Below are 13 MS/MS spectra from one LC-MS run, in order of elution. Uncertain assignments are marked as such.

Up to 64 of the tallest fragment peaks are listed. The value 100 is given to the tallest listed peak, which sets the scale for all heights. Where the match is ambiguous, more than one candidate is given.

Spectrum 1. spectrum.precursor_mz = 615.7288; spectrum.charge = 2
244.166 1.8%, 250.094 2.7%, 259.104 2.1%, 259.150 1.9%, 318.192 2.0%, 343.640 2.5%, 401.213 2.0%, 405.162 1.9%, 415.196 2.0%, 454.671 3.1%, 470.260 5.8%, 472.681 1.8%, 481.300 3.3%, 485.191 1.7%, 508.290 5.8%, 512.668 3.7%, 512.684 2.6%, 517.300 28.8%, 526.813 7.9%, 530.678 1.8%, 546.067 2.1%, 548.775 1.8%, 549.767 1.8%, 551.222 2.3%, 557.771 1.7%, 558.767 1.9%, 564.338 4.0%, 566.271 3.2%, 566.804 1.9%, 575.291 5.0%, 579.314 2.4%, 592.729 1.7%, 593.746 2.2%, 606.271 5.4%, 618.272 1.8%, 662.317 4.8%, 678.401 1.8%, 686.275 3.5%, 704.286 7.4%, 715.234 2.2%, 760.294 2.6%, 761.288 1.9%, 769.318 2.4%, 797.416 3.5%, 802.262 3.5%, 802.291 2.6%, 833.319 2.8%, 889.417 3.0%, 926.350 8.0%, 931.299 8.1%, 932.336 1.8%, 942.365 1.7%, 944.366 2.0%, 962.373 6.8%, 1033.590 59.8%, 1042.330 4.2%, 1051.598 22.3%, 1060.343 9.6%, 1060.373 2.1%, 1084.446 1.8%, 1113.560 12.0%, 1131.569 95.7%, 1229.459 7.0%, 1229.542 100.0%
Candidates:
* AVEESS[+79.9663]DEER - 0.75
* AVEES[+79.9663]SDEER - 0.15
The doubt is over which residue is modified.
Peak labels, assuming the first: 415.196 is y3-H2O+; 530.678 is y8++; 704.286 is y6-H3PO4+; 715.234 is y5+; 802.262 is y6+; 833.319 is y7-H3PO4+; 931.299 is y7+; 962.373 is y8-H3PO4+; 1042.330 is y8-H2O+; 1060.343 is y8+

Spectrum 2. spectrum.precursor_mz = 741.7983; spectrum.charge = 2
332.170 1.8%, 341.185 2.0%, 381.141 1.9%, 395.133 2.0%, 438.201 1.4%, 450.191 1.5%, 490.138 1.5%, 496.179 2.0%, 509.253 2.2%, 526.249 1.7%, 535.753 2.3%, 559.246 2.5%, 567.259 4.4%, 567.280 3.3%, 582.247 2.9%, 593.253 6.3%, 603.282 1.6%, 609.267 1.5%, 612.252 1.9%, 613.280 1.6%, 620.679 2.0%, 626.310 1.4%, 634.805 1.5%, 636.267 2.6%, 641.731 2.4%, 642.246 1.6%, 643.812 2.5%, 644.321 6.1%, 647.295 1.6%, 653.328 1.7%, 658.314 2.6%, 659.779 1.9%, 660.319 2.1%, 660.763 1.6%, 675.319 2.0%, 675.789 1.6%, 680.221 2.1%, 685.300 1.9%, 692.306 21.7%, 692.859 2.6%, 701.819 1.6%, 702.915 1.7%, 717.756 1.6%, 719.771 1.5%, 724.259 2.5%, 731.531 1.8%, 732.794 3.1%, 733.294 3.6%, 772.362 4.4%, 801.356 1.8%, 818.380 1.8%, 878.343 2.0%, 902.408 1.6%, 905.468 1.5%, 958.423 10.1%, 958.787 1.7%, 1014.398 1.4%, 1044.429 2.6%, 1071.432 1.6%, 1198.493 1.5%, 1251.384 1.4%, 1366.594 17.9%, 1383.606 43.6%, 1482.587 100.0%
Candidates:
* LSS[+79.9663]AGPRS[+79.9663]PYC[+57.0215]K - 0.80
* LS[+79.9663]SAGPRS[+79.9663]PYC[+57.0215]K - 0.10
The doubt is over which residue is modified.
Peak labels, assuming the first: 341.185 is b4-H3PO4+; 496.179 is b5+; 509.253 is y9-H3PO4++; 567.259 is y4+; 636.267 is y11-H3PO4++; 641.731 is y10++; 732.794 is precursor-H2O++; 733.294 is precursor-NH3++; 1044.429 is y8+; 1482.587 is precursor+

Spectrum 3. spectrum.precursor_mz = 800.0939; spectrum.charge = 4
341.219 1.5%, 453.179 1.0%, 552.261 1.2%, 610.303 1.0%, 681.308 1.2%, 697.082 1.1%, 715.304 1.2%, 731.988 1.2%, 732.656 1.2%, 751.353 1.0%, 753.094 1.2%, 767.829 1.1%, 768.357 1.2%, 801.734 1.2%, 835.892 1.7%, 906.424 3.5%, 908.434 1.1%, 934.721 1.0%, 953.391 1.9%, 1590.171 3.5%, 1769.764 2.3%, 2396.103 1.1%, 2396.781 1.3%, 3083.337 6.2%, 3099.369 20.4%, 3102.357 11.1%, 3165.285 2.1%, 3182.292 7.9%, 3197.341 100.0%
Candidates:
* DAAS[+79.9663]KPSGEGSFSKPGDGGS[+79.9663]PSKPSDHEPPK - 0.15
* DAASKPS[+79.9663]GEGSFSKPGDGGS[+79.9663]PSKPSDHEPPK - 0.10
* DAASKPSGEGS[+79.9663]FSKPGDGGS[+79.9663]PSKPSDHEPPK - 0.10
* DAAS[+79.9663]KPSGEGSFSKPGDGGSPS[+79.9663]KPSDHEPPK - 0.05
The doubt is over which residue is modified.
Peak labels, assuming the first: 341.219 is y3+; 453.179 is b9-H2O++; 715.304 is b14++; 835.892 is y17-H3PO4++; 906.424 is y8+; 3197.341 is precursor+

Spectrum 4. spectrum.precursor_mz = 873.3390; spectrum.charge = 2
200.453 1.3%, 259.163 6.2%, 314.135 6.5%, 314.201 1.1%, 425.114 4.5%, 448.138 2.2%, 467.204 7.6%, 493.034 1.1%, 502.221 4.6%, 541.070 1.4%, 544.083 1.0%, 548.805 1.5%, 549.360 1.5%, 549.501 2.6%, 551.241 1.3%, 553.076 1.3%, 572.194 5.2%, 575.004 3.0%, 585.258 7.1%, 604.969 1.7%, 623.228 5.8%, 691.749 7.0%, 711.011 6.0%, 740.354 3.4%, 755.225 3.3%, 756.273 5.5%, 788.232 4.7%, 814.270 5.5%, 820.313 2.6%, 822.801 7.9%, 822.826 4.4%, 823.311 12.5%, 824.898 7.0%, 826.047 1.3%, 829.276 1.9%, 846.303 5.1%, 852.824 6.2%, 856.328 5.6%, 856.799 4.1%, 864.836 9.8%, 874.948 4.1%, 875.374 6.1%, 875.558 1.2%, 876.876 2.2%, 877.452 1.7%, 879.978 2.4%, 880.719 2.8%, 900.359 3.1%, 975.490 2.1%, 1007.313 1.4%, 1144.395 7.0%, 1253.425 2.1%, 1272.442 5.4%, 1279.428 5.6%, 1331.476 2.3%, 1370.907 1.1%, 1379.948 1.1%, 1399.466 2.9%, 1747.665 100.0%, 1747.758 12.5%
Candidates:
* TPDTSTY[+79.9663]C[+57.0215]YETAEK - 0.70
* TPDTSTYC[+57.0215]Y[+79.9663]ETAEK - 0.15
The doubt is over which residue is modified.
Peak labels, assuming the first: 314.135 is b3+; 502.221 is b5+; 585.258 is b6-H2O+; 740.354 is y6+; 822.801 is y13++; 846.303 is b7+; 864.836 is precursor-NH3++; 900.359 is y7+; 1331.476 is y10+; 1399.466 is b11+

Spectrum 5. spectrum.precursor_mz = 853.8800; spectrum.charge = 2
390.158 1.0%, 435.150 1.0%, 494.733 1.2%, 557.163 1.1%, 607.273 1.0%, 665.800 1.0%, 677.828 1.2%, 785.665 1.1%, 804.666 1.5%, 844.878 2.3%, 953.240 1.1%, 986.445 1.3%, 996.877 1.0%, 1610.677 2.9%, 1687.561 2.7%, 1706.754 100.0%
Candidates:
* VYDQTNPY[+79.9663]TDVRR - 0.30
* VYDQTNPYT[+79.9663]DVRR - 0.25
The doubt is over which residue is modified.
Peak labels, assuming the first: 607.273 is b5+; 844.878 is precursor-H2O++; 986.445 is y7+; 1706.754 is precursor+

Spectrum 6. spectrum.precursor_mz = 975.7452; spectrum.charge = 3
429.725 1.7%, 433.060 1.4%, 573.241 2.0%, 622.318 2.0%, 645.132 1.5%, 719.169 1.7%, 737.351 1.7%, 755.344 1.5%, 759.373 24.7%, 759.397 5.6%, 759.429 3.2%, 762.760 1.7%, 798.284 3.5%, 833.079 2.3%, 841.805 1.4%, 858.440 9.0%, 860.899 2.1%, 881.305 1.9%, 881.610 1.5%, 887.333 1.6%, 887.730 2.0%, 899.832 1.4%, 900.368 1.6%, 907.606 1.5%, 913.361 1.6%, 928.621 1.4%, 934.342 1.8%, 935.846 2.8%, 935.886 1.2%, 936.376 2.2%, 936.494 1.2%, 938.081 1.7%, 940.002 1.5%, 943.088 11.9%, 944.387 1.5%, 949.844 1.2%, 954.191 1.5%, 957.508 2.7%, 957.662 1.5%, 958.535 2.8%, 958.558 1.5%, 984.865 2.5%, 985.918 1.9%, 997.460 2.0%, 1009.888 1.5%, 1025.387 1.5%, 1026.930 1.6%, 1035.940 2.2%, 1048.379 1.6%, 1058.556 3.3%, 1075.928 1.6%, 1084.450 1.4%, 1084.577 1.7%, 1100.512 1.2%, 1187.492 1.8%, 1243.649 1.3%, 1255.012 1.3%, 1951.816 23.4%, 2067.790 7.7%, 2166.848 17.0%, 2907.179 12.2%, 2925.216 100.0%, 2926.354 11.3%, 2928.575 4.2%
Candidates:
* S[+79.9663]PSPGPNHTSNSS[+79.9663]NASNATVVPQNSSAR - 0.20
* S[+79.9663]PS[+79.9663]PGPNHTSNSSNASNATVVPQNSSAR - 0.15
* S[+79.9663]PSPGPNHTSNS[+79.9663]SNASNATVVPQNSSAR - 0.10
* S[+79.9663]PSPGPNHTS[+79.9663]NSSNASNATVVPQNSSAR - 0.10
The doubt is over which residue is modified.
Peak labels, assuming the first: 429.725 is y8++; 573.241 is b12-H3PO4++; 622.318 is y12++; 759.373 is y7+; 762.760 is b14++; 798.284 is b15++; 841.805 is b16++; 858.440 is y8+; 887.730 is y26+++; 934.342 is b18++; 935.886 is b19-H3PO4++; 943.088 is precursor-H3PO4+++; 957.508 is y9+; 984.865 is b19++; 985.918 is y19++; 1025.387 is b10-NH3+; 1058.556 is y10+; 1187.492 is b23-H2O++; 1243.649 is y12+; 2067.790 is b20+; 2166.848 is b21+; 2925.216 is precursor+

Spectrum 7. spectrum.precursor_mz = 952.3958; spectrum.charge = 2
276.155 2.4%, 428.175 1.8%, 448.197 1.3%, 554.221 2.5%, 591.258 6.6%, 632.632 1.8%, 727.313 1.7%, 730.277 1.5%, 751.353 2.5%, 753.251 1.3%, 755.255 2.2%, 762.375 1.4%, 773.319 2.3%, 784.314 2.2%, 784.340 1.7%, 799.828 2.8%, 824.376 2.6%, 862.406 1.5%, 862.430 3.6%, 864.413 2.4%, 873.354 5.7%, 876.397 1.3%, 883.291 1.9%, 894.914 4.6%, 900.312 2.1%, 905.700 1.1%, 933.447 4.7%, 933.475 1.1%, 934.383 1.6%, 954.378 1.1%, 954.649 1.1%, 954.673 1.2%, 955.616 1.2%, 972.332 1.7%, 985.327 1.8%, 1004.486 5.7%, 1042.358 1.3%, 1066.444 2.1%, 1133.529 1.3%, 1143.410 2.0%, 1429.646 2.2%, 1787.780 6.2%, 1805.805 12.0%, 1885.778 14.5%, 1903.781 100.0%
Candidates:
* GTEAS[+79.9663]SGTEAATGLEGEEK - 0.50
* GTEASS[+79.9663]GTEAATGLEGEEK - 0.30
* GTEASSGT[+79.9663]EAATGLEGEEK - 0.10
* GT[+79.9663]EASSGTEAATGLEGEEK - 0.05
The doubt is over which residue is modified.
Peak labels, assuming the first: 276.155 is y2+; 428.175 is b5-H3PO4+; 591.258 is y5+; 753.251 is b8-H2O+; 773.319 is y15++; 799.828 is y16-H2O++; 824.376 is y17-H3PO4++; 862.406 is y8+; 873.354 is y17++; 933.447 is y9+; 1004.486 is y10+; 1042.358 is b11+; 1133.529 is y11+; 1143.410 is b12+; 1903.781 is precursor+

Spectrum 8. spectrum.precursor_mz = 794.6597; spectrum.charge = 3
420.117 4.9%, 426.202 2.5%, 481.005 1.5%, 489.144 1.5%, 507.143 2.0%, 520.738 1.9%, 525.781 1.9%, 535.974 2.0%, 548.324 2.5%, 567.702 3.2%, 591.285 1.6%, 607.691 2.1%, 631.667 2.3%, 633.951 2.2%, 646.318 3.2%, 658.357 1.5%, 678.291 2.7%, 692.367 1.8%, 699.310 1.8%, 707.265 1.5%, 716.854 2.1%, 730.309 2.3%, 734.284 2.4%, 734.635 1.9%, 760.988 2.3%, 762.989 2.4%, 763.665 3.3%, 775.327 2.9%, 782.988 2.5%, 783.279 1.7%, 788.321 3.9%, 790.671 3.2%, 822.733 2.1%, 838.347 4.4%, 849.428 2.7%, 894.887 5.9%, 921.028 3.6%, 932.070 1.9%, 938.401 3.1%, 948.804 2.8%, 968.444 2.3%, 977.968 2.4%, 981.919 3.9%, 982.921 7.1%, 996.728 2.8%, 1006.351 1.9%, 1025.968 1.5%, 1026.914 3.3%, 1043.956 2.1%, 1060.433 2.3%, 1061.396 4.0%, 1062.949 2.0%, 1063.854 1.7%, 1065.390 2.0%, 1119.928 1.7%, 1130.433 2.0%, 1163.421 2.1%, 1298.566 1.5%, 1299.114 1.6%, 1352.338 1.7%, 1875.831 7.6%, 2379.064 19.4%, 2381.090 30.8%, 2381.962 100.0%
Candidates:
* GSDC[+57.0215]SSLSESESTKGS[+79.9663]ADC[+57.0215]LPK - 0.25
* GSDC[+57.0215]SSLSESES[+79.9663]TKGSADC[+57.0215]LPK - 0.10
* GSDC[+57.0215]SSLSESEST[+79.9663]KGSADC[+57.0215]LPK - 0.10
* GSDC[+57.0215]SSLSES[+79.9663]ESTKGSADC[+57.0215]LPK - 0.10
The doubt is over which residue is modified.
Peak labels, assuming the first: 420.117 is b4+; 707.265 is b7+; 730.309 is y13++; 838.347 is y15++; 894.887 is y16++; 938.401 is y17++; 981.919 is y18++

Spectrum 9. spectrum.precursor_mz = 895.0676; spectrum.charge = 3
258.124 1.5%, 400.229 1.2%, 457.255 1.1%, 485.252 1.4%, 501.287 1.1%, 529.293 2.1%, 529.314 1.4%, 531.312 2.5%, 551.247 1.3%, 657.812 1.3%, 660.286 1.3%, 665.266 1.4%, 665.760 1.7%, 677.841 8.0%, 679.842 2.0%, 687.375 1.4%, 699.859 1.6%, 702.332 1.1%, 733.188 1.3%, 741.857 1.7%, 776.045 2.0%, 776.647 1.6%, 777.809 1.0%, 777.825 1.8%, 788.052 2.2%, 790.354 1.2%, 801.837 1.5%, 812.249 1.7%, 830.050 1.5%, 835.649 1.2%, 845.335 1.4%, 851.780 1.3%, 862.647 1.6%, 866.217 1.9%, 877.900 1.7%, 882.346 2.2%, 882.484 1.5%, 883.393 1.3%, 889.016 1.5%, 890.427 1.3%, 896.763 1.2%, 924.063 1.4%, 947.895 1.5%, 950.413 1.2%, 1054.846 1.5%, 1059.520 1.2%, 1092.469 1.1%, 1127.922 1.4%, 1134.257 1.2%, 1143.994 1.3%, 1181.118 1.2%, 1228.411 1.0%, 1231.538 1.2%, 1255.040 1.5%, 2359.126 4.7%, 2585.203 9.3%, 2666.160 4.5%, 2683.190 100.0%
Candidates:
* SGT[+79.9663]PPRQGSITS[+79.9663]PQANEQSVTPQR - 0.30
* S[+79.9663]GTPPRQGSITS[+79.9663]PQANEQSVTPQR - 0.20
* S[+79.9663]GT[+79.9663]PPRQGSITSPQANEQSVTPQR - 0.10
* SGT[+79.9663]PPRQGSIT[+79.9663]SPQANEQSVTPQR - 0.05
The doubt is over which residue is modified.
Peak labels, assuming the first: 400.229 is y3+; 501.287 is y4+; 665.266 is b12++; 677.841 is y12++; 687.375 is y6+; 777.825 is b14++; 1231.538 is b12-H3PO4+; 1255.040 is b23++; 2683.190 is precursor+

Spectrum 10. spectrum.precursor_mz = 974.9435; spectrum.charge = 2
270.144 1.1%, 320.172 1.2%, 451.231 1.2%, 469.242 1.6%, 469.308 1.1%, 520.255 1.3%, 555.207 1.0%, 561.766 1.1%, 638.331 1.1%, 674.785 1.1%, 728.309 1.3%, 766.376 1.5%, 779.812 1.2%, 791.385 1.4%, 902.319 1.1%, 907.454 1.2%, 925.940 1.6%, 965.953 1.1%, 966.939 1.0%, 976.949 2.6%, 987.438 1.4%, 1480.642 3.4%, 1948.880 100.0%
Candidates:
* APAQTPAEPT[+79.9663]PGYEVGQR - 0.40
* APAQTPAEPTPGY[+79.9663]EVGQR - 0.20
The doubt is over which residue is modified.
Peak labels, assuming the first: 451.231 is b5-H2O+; 469.242 is b5+; 766.376 is b8+; 925.940 is precursor-H3PO4++; 965.953 is precursor-H2O++; 1480.642 is y13+; 1948.880 is precursor+

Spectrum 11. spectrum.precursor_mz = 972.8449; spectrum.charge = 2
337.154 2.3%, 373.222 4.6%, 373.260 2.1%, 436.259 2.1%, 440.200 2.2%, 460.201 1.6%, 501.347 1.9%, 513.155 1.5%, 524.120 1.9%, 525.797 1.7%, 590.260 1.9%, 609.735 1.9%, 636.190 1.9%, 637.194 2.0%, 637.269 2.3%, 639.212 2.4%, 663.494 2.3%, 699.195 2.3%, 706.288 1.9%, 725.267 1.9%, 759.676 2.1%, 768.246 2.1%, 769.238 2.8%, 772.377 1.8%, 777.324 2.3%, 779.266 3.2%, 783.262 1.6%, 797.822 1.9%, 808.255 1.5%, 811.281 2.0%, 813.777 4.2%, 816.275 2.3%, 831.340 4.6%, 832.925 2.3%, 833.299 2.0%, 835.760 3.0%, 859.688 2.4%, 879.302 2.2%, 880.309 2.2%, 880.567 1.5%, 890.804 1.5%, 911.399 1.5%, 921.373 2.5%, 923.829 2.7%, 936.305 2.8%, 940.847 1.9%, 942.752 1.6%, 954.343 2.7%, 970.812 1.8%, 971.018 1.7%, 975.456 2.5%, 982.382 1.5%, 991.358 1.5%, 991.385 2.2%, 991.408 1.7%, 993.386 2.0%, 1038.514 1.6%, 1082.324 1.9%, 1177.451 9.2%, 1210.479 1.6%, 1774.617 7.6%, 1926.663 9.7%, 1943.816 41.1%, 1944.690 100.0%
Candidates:
* GNFC[+57.0215]C[+57.0215]EWC[+57.0215]S[+79.9663]YQTPR - 0.65
* GNFC[+57.0215]C[+57.0215]EWC[+57.0215]SY[+79.9663]QTPR - 0.20
* GNFC[+57.0215]C[+57.0215]EWC[+57.0215]SYQT[+79.9663]PR - 0.05
The doubt is over which residue is modified.
Peak labels, assuming the first: 373.222 is y3+; 639.212 is b5+; 768.246 is b6+; 813.777 is y11++; 831.340 is y6+; 936.305 is b7-H2O+; 991.358 is y7+; 1177.451 is y8+; 1944.690 is precursor+

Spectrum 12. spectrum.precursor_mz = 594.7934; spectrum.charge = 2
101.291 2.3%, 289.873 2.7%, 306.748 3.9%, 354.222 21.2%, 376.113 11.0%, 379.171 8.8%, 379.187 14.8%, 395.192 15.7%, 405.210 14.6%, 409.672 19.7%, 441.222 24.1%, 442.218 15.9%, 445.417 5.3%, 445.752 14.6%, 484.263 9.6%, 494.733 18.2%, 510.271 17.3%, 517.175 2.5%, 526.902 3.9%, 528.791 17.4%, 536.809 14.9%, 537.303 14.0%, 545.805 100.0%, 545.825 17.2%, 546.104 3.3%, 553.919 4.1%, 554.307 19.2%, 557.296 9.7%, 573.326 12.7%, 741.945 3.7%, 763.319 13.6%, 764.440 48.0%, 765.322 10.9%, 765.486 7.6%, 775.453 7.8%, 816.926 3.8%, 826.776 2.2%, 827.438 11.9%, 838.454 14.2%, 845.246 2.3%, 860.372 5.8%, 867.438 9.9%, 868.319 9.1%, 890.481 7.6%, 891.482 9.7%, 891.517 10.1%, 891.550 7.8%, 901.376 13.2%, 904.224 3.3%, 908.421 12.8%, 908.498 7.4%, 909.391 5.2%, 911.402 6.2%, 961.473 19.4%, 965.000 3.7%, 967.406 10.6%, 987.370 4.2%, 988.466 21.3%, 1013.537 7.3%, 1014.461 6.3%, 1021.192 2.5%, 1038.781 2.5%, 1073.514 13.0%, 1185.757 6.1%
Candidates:
* SLGS[+79.9663]PLLHER - 0.95
Modifications: phosphorylation on S4
Peak labels: 441.222 is y3+; 445.752 is y8-H3PO4++; 494.733 is y8++; 537.303 is b6-H3PO4+; 545.805 is precursor-H3PO4++; 554.307 is y4+; 764.440 is y6+; 890.481 is y8-H3PO4+; 988.466 is y8+; 1014.461 is b9+

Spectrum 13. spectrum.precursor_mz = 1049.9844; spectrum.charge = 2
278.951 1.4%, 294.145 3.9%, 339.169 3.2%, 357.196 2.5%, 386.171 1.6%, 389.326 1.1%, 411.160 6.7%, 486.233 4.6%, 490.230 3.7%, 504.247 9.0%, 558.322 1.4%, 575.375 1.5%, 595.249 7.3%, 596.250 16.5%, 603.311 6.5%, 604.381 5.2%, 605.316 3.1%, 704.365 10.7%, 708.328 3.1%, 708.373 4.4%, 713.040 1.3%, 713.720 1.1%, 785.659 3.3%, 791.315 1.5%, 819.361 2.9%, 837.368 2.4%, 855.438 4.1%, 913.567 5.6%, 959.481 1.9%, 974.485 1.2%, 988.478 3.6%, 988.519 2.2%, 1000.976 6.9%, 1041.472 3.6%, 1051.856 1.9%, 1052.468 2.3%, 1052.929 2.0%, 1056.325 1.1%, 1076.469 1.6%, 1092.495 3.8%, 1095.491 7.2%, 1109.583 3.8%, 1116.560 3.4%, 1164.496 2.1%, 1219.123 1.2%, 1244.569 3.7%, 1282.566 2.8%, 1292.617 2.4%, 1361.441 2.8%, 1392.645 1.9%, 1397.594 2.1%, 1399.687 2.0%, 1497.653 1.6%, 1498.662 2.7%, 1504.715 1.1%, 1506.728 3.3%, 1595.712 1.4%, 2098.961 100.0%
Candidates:
* ELNFVTDSVEQELPSS[+79.9663]PK - 0.85
Modifications: phosphorylation on S16
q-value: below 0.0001
Peak labels: 339.169 is b3-H2O+; 411.160 is y3+; 486.233 is b4-H2O+; 504.247 is b4+; 595.249 is y5+; 603.311 is b5+; 704.365 is b6+; 708.328 is y6+; 819.361 is y7-H2O+; 837.368 is y7+; 988.478 is b9-NH3+; 1000.976 is precursor-H3PO4++; 1041.472 is precursor-NH3++; 1076.469 is y9-H2O+; 1244.569 is b11-H2O+; 1504.715 is b13+; 1595.712 is y14+; 2098.961 is precursor+

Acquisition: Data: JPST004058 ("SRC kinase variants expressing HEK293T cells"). Species sampled: Homo sapiens. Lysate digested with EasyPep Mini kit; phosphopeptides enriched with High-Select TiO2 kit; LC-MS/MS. Sample details: strain: HEK293T; material: cell lysate; extract: TiO2 phosphopeptide enrichment. The digestion used trypsin.